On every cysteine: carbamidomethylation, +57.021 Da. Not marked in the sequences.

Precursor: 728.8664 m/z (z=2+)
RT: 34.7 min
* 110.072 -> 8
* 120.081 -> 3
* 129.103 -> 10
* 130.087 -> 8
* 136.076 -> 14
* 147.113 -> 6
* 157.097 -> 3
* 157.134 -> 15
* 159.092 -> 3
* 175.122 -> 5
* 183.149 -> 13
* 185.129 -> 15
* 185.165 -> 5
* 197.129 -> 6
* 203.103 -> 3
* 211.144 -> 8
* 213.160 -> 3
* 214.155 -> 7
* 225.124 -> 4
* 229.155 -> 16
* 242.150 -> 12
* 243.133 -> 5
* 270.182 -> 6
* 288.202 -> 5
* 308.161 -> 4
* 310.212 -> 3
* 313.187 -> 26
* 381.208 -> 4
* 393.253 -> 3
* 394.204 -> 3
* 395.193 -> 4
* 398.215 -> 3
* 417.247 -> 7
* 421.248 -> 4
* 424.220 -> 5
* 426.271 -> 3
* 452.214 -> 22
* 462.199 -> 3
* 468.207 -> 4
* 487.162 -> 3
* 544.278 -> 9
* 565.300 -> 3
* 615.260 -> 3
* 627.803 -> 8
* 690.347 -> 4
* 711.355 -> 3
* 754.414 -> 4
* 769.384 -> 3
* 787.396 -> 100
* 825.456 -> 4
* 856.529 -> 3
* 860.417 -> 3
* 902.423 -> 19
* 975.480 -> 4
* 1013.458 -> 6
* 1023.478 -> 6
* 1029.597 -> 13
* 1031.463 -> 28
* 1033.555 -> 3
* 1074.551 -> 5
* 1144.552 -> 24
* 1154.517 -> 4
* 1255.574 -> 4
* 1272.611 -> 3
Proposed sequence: ALQIEDPSADELR, confident
Mods: none | Chemical formula: C61H101N17O24 | Calculated monoisotopic mass: 1455.7205 Da | Precursor error: -1.6 ppm | Backbone bonds with an ion: 9 of 12 | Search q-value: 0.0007 | Measured neutral mass: 1455.718 Da | Cleavage: one end was not made by the enzyme
Identified fragments: 157.134: a_2+, 175.122: y_1+, 185.129: b_2+, 214.155: int. LQ-CO, 225.124: int. IE-H2O, 242.150: int. LQ, 243.133: int. IE, 288.202: y_2+, 313.187: b_3+, 394.204: y_7++, 417.247: y_3+, 426.271: b_4+, 627.803: y_11-H2O++, 690.347: y_6+, 769.384: y_7-H2O+, 787.396: y_7+, 902.423: y_8+, 1013.458: y_9-H2O+, 1031.463: y_9+, 1144.552: y_10+, 1255.574: y_11-NH3+, 1272.611: y_11+

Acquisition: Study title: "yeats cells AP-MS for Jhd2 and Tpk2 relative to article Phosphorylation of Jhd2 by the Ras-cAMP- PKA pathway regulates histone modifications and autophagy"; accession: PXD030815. Sample from Saccharomyces cerevisiae. Experimental condition: material: affinity-purified protein complexes from cell lysate; medium: YPD rich medium; time: grown to OD600 1.0; extract: anti-FLAG or IgG bead affinity purification, on-bead trypsin digest. Digested with trypsin. Instrument = Q Exactive HF; fragmentation = HCD.